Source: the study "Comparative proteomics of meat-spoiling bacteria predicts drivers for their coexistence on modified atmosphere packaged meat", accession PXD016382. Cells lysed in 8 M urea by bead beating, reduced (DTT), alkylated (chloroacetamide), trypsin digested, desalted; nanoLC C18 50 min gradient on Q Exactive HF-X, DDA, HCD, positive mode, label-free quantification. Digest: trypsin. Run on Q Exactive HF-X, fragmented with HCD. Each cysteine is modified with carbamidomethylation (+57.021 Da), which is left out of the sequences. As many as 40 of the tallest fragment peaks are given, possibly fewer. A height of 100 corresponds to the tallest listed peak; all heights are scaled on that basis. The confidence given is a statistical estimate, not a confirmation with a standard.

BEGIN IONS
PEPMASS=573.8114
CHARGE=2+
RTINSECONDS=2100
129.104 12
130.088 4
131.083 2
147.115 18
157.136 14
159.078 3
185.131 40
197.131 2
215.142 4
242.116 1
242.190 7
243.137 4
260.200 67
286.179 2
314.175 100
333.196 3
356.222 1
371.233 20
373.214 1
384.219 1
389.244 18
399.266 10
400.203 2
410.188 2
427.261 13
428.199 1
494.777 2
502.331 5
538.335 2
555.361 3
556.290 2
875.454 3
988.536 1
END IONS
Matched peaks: 147.115 -> y(1)+, 875.454 -> y(7)+, 988.536 -> y(8)+, 494.777 -> y(8)++, 159.078 -> b(2)+, 129.104 -> y(1)-H2O+, 130.088 -> y(1)-NH3+, 131.083 -> a(2)+
Putative peptide: SALDELDKQK (high, 90%)
Calculated mass: 1145.5928 Da
Error: +13.4 ppm
Share of listed intensity explained: 12%
Bond coverage: 3 of 9
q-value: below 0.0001
From protein: Murein transglycosylase (CKN69_07065, A0A7Z8CYL9)
Location: 191-200
Species: Carnobacterium divergens
Precursor neutral mass: 1145.608 Da